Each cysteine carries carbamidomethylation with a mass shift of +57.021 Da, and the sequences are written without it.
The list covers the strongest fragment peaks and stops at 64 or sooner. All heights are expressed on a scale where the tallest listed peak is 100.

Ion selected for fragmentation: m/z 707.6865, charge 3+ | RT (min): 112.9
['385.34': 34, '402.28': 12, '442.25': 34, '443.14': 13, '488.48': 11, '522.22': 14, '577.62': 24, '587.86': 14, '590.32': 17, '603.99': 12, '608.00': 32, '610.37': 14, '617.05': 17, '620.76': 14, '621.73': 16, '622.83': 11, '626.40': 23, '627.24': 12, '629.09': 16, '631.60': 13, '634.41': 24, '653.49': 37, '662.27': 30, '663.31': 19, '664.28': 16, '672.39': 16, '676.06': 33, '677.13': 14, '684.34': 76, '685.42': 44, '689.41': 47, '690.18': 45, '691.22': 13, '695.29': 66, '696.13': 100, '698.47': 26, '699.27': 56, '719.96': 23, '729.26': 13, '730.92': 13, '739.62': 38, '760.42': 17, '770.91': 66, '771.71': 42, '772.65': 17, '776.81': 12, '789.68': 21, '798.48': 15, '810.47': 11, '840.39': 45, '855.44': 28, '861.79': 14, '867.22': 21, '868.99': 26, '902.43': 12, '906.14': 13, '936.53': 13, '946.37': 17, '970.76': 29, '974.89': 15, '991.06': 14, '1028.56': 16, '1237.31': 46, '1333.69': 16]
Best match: AGTLSITEFADMLSGNAGGFR(+6) [almost certain]
Chemical formula: C85[13C]6H143N25O31S; Monoisotopic mass: 2120.0304 Da; Precursor mass error: +3.4 ppm; Explained intensity: 25%; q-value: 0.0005; Protein: Plectin (Plec, Q9QXS1); Observed mass: 2120.038 Da; Order not shown by the fragments: A1-T3, L4-T7, E8-L13, G15-A17, G19-R21
Peaks accounted for: y7 at 684.34 | b17++ at 840.39 | y7 13C at 685.42 | y14++ at 739.62 | y4 at 442.25 | y3 at 385.34 | b13++ at 676.06 | b18++ at 868.99 | b7-H2O at 626.40 | y18++ at 946.37 | y6-NH3 or b12-H2O++ at 610.37 | y4 13C at 443.14 | b9-H2O at 902.43

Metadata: Taxonomy: Mus musculus. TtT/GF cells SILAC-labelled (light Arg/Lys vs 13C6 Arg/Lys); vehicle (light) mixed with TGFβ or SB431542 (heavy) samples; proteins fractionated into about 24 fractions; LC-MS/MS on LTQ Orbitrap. Sample conditions: strain: TtT/GF; material: cultured cells; silac mix: vehicle (light) and SB431542 TGFβ receptor I inhibitor (heavy); fraction: fraction 4. The digesting enzyme was trypsin. Instrument | LTQ Orbitrap. Fragments were measured at unit resolution, so match them within 0.5 m/z.